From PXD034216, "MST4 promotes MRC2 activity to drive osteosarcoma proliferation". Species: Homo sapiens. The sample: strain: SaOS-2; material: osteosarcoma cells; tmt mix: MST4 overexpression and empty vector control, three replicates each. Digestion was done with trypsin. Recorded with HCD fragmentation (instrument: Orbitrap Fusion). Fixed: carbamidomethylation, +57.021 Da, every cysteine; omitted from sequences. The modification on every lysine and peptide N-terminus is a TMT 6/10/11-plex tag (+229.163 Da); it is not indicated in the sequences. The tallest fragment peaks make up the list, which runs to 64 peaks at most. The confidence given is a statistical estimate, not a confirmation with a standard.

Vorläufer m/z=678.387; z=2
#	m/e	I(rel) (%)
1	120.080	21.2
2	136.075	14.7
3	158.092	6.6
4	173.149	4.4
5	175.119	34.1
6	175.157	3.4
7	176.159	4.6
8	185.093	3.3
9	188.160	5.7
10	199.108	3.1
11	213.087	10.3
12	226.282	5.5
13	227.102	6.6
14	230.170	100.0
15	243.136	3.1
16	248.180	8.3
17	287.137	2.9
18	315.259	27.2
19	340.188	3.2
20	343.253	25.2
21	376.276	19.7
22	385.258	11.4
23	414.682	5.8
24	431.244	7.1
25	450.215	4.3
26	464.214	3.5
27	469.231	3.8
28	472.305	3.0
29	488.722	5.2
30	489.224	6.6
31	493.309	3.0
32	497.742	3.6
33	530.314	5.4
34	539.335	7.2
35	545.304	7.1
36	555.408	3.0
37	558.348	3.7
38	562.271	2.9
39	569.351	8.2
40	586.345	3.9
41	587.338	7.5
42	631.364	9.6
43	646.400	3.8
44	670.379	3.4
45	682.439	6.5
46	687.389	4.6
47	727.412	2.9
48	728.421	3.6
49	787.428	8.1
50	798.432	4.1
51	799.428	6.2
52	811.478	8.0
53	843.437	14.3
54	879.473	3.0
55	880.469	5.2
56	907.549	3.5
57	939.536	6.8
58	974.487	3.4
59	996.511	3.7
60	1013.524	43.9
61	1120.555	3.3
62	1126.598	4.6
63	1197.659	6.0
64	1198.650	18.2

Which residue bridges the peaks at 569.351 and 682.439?
A residue mass of 113.084, that of leucine or isoleucine (L/I), matches the observed gap of 113.088.

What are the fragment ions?
y1-NH3 158.092, y1 175.119, tag ion 230.170, y2-NH3 287.137, a1 315.259, int. PEL 340.188, b1 343.253, int. PELE 469.231, y4 545.304, b3 569.351, b4 682.439, y6 787.428, b5 811.478, b6 939.536, y8-NH3 996.511, y8 1013.524

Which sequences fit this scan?
LPELEQLER [near certain]

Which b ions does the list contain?
b1, b3, b4, b5 and b6.

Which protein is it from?
U3 small nucleolar RNA-associated protein 6 homolog (UTP6, Q9NYH9), residues 13 to 21.